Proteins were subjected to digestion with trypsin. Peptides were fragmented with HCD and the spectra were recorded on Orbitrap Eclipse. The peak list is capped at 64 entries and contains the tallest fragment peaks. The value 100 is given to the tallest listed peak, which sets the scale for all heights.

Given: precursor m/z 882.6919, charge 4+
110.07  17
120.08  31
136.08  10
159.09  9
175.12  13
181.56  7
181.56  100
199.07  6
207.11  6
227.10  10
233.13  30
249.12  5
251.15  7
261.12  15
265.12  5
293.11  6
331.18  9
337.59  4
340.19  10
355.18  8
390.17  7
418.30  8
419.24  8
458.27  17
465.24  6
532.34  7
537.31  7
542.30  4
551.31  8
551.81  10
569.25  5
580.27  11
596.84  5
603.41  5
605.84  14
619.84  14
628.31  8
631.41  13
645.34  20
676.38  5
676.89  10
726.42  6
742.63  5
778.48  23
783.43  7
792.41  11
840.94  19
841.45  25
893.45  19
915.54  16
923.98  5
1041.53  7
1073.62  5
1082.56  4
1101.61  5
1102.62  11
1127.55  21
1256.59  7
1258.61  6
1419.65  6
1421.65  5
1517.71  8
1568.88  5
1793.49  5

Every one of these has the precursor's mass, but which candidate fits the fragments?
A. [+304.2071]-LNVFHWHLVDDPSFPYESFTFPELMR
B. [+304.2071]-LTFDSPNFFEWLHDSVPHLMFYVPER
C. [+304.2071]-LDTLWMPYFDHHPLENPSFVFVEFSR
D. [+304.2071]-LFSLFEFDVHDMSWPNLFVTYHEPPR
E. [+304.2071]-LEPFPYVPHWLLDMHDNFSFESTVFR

Answer: A

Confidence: 0.99
Annotated peaks: 110.07 = immonium H, 120.08 = immonium F, 136.08 = immonium Y, 159.09 = immonium W, 175.12 = y1, 227.10 = PE internal, 233.13 = PY-CO internal, 249.12 = FT internal, 251.15 = HL internal, 261.12 = PY internal, 265.12 = YE-CO internal, 293.11 = YE internal, 340.19 = PEL internal, 390.17 = PYE internal, 418.30 = b1, 419.24 = y3, 458.27 = b5^2, 465.24 = HLVD internal, 532.34 = b2, 551.31 = b6^2, 551.81 = b6^2 M+1, 603.41 = a3, 619.84 = b7^2, 628.31 = y5-NH3, 631.41 = b3, 645.34 = y5, 676.38 = b8^2, 778.48 = b4, 783.43 = b10^2, 792.41 = y6, 840.94 = b11^2, 841.45 = b11^2 M+1, 893.45 = y7, 915.54 = b5, 923.98 = b13-H2O^2, 1073.62 = a6, 1101.61 = b6, 1127.55 = y9, 1256.59 = y10, 1419.65 = y11